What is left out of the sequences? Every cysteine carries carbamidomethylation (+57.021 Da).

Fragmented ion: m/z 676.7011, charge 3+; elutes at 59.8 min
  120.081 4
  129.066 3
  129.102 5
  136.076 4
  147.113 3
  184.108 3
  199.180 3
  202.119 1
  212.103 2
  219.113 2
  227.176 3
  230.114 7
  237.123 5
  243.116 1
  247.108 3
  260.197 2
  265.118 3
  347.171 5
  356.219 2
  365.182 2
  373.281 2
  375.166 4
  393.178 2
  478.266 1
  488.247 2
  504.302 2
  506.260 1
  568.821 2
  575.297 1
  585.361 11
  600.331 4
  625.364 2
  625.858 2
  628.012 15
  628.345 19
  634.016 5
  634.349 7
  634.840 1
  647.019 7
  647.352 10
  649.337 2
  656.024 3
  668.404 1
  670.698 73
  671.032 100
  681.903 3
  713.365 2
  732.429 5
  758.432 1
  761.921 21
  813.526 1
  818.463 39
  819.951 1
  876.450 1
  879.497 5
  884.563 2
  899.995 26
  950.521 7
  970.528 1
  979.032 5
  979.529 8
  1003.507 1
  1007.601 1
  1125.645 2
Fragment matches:
147.113 → y1+
260.197 → y2+
373.281 → y3+
585.361 → y5+
732.429 → y6+
879.497 → y7+
1007.601 → y8+
504.302 → y8++
568.821 → y9++
625.364 → y10++
681.903 → y11++
761.921 → y12++
818.463 → y13++
899.995 → y14++
600.331 → y14+++
950.521 → y15++
634.016 → y15+++
979.032 → y16++
129.066 → b2+
230.114 → b3+
393.178 → b4+
506.260 → b5+
575.297 → b10++
129.102 → y1-H2O+
212.103 → b3-H2O+
375.166 → b4-H2O+
488.247 → b5-H2O+
713.365 → b12-H2O++
202.119 → a3+
365.182 → a4+
478.266 → a5+
670.698 → precursor-H2O+++
671.032 → precursor-NH3+++
199.180 → internal-LL-CO
227.176 → internal-LL
237.123 → internal-TY-CO
247.108 → internal-TY-H2O
265.118 → internal-TY
356.219 → internal-LLE
120.081 → imm F
136.076 → imm Y
634.349 → y15+++ isotope
979.529 → y16++ isotope
Best match: AGTYLCLLEKFFPDIIK (almost certain, 99%)
Modified residues: only the fixed ones; Precursor error: +0.6 ppm; Explained intensity: 82%; Observed mass: 2027.081 Da; Residues the ladder does not order: P13-D14

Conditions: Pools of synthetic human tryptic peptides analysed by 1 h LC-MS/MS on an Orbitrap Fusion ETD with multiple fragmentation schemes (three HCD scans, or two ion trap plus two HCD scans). Acquired with HCD fragmentation. Sample: chemically synthesised peptides.